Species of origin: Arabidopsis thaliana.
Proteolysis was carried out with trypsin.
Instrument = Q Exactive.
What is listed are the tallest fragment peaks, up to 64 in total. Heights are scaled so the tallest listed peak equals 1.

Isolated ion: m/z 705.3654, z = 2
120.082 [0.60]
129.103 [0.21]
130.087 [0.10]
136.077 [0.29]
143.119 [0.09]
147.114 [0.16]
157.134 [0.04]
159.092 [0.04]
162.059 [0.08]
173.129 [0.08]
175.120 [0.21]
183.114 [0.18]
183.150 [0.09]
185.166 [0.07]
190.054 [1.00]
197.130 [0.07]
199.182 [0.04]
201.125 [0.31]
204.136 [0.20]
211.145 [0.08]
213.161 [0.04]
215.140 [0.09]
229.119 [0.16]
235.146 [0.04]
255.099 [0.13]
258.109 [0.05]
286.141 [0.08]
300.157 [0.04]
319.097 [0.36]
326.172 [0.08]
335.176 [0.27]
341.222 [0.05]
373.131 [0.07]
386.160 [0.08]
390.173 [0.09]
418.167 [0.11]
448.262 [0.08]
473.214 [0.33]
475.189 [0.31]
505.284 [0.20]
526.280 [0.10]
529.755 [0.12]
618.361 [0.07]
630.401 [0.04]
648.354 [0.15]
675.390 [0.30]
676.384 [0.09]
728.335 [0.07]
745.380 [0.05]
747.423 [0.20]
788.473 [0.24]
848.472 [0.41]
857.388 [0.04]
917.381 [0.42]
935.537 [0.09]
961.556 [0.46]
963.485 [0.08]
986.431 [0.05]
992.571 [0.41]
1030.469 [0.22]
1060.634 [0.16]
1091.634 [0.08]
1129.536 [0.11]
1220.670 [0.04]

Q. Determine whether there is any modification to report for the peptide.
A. Yes. The peptide carries the following: acetylation on the N-terminus and oxidation on M1.

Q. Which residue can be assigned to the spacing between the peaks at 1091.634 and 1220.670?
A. The separation is 129.036, consistent with glutamate (E) at residue mass 129.043.

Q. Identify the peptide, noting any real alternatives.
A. [Acetyl]-M[Oxidation]EVGFLGLGIMGK - 0.99

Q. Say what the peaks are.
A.
mz,ion
120.08,F immonium
129.10,y1-H2O
130.09,y1-NH3
147.11,y1
162.06,a1
190.05,b1
201.13,internal EV-CO
204.14,y2
229.12,internal EV
255.10,b2-CH4SO
286.14,internal EVG
319.10,b2
335.18,y3
341.22,internal LGLG
390.17,a3
418.17,b3
448.26,y4
475.19,b4
505.28,y5
618.36,y6
675.39,y7
788.47,y8
935.54,y9
992.57,y10
1091.63,y11
1220.67,y12

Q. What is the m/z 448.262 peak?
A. The identity of the m/z 448.262 peak is y4: the last 4 residues (IMGK), charge 1+.

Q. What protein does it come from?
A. Glyoxylate/succinic semialdehyde reductase 1 (GLYR1, Q9LSV0), residues 1 to 13; it is shared, with other genes numbering 2.

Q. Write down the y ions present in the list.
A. y1, y2, y3, y4, y5, y6, y7, y8, y9, y10, y11 and y12.